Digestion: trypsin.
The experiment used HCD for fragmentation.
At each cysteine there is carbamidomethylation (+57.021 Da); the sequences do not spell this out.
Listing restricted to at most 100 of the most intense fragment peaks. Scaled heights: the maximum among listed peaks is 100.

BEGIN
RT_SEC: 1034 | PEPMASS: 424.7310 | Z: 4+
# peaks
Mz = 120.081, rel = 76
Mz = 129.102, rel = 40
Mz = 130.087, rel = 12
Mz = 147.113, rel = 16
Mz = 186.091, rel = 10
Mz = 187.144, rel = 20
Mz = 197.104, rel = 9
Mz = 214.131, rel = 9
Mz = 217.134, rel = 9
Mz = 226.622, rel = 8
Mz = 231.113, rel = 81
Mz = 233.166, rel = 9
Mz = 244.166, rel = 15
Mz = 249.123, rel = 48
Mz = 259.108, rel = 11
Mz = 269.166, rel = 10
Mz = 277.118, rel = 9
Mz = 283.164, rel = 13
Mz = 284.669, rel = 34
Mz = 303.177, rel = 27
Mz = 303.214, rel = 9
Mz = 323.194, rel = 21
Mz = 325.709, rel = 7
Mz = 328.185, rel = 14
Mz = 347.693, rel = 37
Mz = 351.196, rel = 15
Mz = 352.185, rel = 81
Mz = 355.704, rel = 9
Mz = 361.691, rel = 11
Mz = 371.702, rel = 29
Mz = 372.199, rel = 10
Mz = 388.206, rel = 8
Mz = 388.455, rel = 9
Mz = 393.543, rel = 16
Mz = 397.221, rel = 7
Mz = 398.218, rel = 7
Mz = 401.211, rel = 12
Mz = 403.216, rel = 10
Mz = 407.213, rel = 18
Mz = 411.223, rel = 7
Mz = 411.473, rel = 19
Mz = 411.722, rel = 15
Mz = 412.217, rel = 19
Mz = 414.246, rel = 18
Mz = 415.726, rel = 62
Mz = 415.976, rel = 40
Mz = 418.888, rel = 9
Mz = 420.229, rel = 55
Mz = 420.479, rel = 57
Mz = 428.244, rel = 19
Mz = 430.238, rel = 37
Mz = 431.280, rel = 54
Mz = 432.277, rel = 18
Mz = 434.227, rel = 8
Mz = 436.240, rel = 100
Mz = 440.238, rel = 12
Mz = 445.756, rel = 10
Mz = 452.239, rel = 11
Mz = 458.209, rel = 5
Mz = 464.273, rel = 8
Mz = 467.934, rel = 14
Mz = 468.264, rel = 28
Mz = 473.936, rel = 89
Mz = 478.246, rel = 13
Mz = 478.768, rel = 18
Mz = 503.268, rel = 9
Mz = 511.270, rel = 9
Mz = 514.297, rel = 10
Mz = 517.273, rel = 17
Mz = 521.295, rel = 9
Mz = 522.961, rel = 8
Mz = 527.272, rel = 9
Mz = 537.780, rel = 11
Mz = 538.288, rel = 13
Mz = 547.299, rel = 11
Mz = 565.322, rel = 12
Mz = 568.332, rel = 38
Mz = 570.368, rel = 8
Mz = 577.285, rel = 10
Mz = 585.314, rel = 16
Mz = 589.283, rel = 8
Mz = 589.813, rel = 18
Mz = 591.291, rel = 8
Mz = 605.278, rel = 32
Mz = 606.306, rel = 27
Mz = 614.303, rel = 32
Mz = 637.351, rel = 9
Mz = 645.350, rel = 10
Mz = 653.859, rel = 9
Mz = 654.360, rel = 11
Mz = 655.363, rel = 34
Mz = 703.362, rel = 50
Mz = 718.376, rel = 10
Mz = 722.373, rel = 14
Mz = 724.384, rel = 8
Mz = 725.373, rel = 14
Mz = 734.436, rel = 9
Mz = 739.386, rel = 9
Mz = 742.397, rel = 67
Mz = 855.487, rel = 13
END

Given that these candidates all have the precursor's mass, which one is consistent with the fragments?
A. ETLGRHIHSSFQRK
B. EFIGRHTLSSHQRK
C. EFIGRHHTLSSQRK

Best fit: B
For the b and y ions, the match counts are 5 for A, 18 for B and 14 for C.

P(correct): 99%
Ion assignments: 120.081 [F immonium], 129.102 [y1-H2O+], 130.087 [y1-NH3+], 147.113 [y1+], 214.131 [internal-GR], 249.123 [a2+], 259.108 [b2-H2O+], 277.118 [b2+], 284.669 [y4++], 303.214 [y2+], 328.185 [y5++], 355.704 [y12++++], 361.691 [b6-H2O++], 371.702 [y6++], 412.217 [b7-H2O++], 414.246 [y3-NH3+], 420.229 [parent-H2O++++], 420.479 [parent-NH3++++], 428.244 [y7++], 436.240 [y11+++], 452.239 [internal-GRHT], 464.273 [internal-IGRH], 473.936 [y12+++], 478.768 [y8++], 517.273 [b13+++], 522.961 [y13+++], 538.288 [y9-H2O++], 547.299 [y9++], 568.332 [y4+], 585.314 [b5-H2O+], 637.351 [y5-H2O+], 645.350 [y11-NH3++], 653.859 [y11++], 654.360 [y11++ iso1], 655.363 [y5+], 722.373 [b6-H2O+], 724.384 [y6-H2O+], 725.373 [y6-NH3+], 742.397 [y6+], 855.487 [y7+]